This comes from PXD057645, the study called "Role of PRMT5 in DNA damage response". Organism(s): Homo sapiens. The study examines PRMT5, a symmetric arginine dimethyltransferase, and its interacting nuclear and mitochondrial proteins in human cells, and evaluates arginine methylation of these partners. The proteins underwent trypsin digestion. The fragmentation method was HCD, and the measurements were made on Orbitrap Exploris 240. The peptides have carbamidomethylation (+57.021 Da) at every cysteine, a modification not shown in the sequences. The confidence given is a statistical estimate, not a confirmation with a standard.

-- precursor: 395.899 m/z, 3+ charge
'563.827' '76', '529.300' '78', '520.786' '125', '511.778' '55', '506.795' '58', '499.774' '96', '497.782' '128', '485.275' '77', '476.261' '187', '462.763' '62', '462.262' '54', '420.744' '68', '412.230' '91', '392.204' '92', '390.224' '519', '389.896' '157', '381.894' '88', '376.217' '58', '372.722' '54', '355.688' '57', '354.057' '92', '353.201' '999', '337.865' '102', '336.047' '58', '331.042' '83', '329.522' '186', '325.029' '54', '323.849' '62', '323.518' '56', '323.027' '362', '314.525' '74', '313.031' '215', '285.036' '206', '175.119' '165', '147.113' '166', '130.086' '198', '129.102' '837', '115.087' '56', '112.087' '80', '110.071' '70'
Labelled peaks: y1 +K = 147.113, y6(2+) = 372.722, b6(2+) = 420.744, y1-H2O = 129.102, y1-NH3 = 130.086, b5-NH3(2+) = 355.688, b6-NH3(2+) = 412.230, b7-NH3(2+) = 476.261, b8-NH3(2+) = 511.778, precursor-H2O(3+) = 389.896, precursor-NH3(3+) = 390.224, imm(R-NH3) = 112.087
Possible peptides:
  RREERLQAK 90%
Chemical formula: C48H88N20O15
Calculated monoisotopic mass: 1184.6738 Da
Protein: Large ribosomal subunit protein eL19 (RPL19, P84098)
Protein positions: 172-180
Protein's organism: Homo sapiens
Stretches of unproven order: R1-E3, E4-L6, Q7-A8